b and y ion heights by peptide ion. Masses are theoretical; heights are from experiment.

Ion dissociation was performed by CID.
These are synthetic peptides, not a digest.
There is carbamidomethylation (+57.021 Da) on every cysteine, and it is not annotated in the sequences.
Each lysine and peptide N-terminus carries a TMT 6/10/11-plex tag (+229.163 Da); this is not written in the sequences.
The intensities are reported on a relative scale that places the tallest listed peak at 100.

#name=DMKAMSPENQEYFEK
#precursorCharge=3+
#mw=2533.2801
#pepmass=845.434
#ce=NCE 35
m/z          Height       ion
345.197      17           b1
376.276      36           y1
417.251      10           b3²⁺
452.770      20           b4²⁺
472.750      1            y5²⁺
476.238      4            b2
505.318      40           y2
518.290      28           b5²⁺
561.806      66           b6²⁺
610.333      7            b7²⁺
652.387      74           y3
658.322      2            y8²⁺
674.854      43           b8²⁺
706.848      21           y9²⁺
731.875      58           b9²⁺
750.364      8            y10²⁺
795.905      88           b10²⁺
815.450      100          y4
833.496      9            b3
851.403      13           y12²⁺
860.426      73           b11²⁺
904.533      11           b4
941.958      86           b12²⁺
944.493      53           y5
1015.492     33           b13²⁺
1030.032     5            y13²⁺
1035.573     28           b5
1072.551     19           y6
1080.013     24           b14²⁺
1095.552     45           y14²⁺
1122.605     39           b6
1186.594     29           y7
1315.637     5            y8
1348.701     9            b8
1412.690     24           y9
1462.743     5            b9
1499.722     10           y10
1590.802     1            b10
1630.762     3            y11
1701.799     2            y12
1719.845     2            b11

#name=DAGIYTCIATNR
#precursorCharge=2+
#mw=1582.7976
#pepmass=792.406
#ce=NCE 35
m/z          Height       ion
289.162      1            y2
345.197      70           b1
390.210      6            y3
416.234      32           b2
418.208      2            y7²⁺
461.247      17           y4
473.256      65           b3
499.740      1            y8²⁺
574.331      18           y5
586.340      80           b4
620.311      8            y11²⁺
734.361      36           y6
749.403      77           b5
835.409      43           y7
850.451      23           b6
998.472      100          y8
1010.481     43           b7
1111.556     21           y9
1123.566     40           b8
1168.578     53           y10
1194.603     33           b9
1239.615     91           y11
1295.650     9            b10
1409.693     22           b11

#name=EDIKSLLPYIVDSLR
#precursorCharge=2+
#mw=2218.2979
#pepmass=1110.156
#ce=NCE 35
m/z          Height       ion
359.213      2            b1
375.235      19           y3
474.240      17           b2
490.262      3            y4
587.324      5            b3
589.330      4            y5
629.395      10           b7²⁺
677.921      2            b8²⁺
702.414      3            y6
759.453      12           b9²⁺
815.995      6            b10²⁺
816.998      10           y12²⁺
865.478      8            y7
873.540      100          y13²⁺
923.042      13           b12²⁺
931.053      30           y14²⁺
944.582      19           b4
962.531      56           y8
966.558      4            b13²⁺
1023.100     7            b14²⁺
1031.614     28           b5
1075.615     18           y9
1144.698     22           b6
1188.699     10           y10
1257.782     51           b7
1275.731     24           y11
1517.898     3            b9
1630.982     4            b10
1632.989     8            y12
1730.050     3            b11
1746.073     10           y13
1845.077     21           b12
1861.100     3            y14

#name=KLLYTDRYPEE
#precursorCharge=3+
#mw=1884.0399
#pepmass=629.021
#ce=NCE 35
m/z          Height       ion
294.218      18           b1²⁺
350.760      33           b2²⁺
374.156      12           y3
407.302      54           b3²⁺
488.833      20           b4²⁺
536.733      2            y8²⁺
537.219      18           y4
539.357      9            b5²⁺
587.428      9            b1
593.275      1            y9²⁺
596.871      100          b6²⁺
674.921      19           b7²⁺
693.320      35           y5
700.512      2            b2
756.453      10           b8²⁺
808.347      6            y6
813.596      3            b3
869.501      11           b10²⁺
909.395      16           y7
976.660      1            b4
1072.458     26           y8
1185.542     9            y9
1298.626     5            y10

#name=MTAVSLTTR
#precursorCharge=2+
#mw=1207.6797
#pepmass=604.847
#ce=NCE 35
m/z          Height       ion
175.119      14           y1
276.167      8            y2
289.169      29           y5²⁺
361.211      37           b1
377.214      10           y3
424.745      2            y8²⁺
462.258      24           b2
490.298      16           y4
533.295      49           b3
577.330      31           y5
632.364      59           b4
676.399      27           y6
719.396      61           b5
747.436      39           y7
832.480      41           b6
848.484      100          y8
933.528      35           b7
1034.575     18           b8

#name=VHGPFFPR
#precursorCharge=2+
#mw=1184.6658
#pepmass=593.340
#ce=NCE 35
m/z          Height       ion
175.119      3            y1
272.172      8            y2
310.690      4            b4²⁺
329.239      49           b1
384.224      14           b5²⁺
419.240      5            y3
429.224      16           y7²⁺
457.758      6            b6²⁺
466.298      28           b2
506.284      4            b7²⁺
523.319      18           b3
566.309      5            y4
663.361      21           y5
720.383      51           y6
767.440      11           b5
857.442      100          y7
914.509      32           b6
1011.561     6            b7

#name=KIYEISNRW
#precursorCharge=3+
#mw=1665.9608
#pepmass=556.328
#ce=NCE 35
m/z          Height       ion
294.218      35           b1²⁺
350.760      35           b2²⁺
432.291      24           b3²⁺
496.813      100          b4²⁺
540.777      6            y8²⁺
562.273      6            y4
587.428      6            b1
596.871      18           b6²⁺
653.892      18           b7²⁺
675.357      24           y5
731.943      18           b8²⁺
804.400      18           y6
967.463      18           y7
1080.547     6            y8

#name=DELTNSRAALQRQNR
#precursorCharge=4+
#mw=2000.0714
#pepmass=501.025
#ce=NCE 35
m/z          Height       ion
175.119      5            y1
272.160      3            y6³⁺
289.162      3            y2
345.197      26           b1
351.194      2            y5²⁺
400.562      12           y10³⁺
407.736      5            y6²⁺
417.220      12           y3
438.576      2            y11³⁺
443.254      6            y7²⁺
472.259      8            y12³⁺
474.240      55           b2
478.773      42           y8²⁺
509.954      58           y13³⁺
523.277      9            b7²⁺
528.960      12           b12³⁺
552.968      51           y14³⁺
558.796      11           b8²⁺
571.646      9            b13³⁺
587.324      34           b3
594.315      38           b9²⁺
600.339      9            y10²⁺
609.661      100          b14³⁺
650.857      32           b10²⁺
657.361      3            y11²⁺
688.371      8            b4
701.380      2            y5
714.886      11           b11²⁺
802.414      3            b5

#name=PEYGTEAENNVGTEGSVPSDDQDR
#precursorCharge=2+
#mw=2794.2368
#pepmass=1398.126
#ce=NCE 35
m/z          Height       ion
418.204      19           y3
456.266      16           b2
533.231      37           y4
619.329      16           b3
648.258      5            y5
676.350      12           b4
735.290      3            y6
777.398      13           b5
832.343      100          y7
906.441      46           b6
931.412      14           y8
977.478      25           b7
1018.444     9            y9
1075.465     69           y10
1088.965     3            y21²⁺
1106.520     43           b8
1204.508     11           y11
1220.563     24           b9
1305.555     11           y12
1334.606     44           b10
1362.577     48           y13
1433.675     42           b11
1461.645     16           y14
1490.696     11           b12
1575.688     13           y15
1591.744     9            b13
1689.731     29           y16
1720.786     36           b14
1777.808     7            b15
1818.774     9            y17
1864.840     20           b16
1889.811     23           y18
1963.908     47           b17

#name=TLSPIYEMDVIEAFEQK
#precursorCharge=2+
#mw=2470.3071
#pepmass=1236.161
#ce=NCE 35
m/z          Height       ion
376.276      10           y1
444.302      28           b2
504.334      27           y2
531.334      63           b3
628.387      3            b4
633.377      24           y3
741.471      39           b5
780.445      37           y4
851.482      60           y5
904.534      29           b6
970.997      2            y14²⁺
980.525      59           y6
1033.577     53           b7
1093.609     58           y7
1164.617     24           b8
1192.677     87           y8
1279.644     100          b9
1307.704     33           y9
1378.713     47           b10
1438.745     53           y10
1491.797     45           b11
1567.787     42           y11
1620.839     44           b12
1691.876     26           b13
1730.851     48           y12
1838.945     11           b14
1843.935     6            y13
1940.988     98           y14
1967.987     8            b15

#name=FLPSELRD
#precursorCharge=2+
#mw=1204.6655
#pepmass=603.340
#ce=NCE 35
m/z          Height       ion
290.146      1            y2
358.682      1            y6²⁺
377.239      25           b1
403.230      85           y3
490.323      43           b2
532.273      3            y4
536.821      65           b7²⁺
587.375      4            b3
619.305      2            y5
674.407      6            b4
716.357      34           y6
803.450      100          b5
829.441      16           y7
916.534      11           b6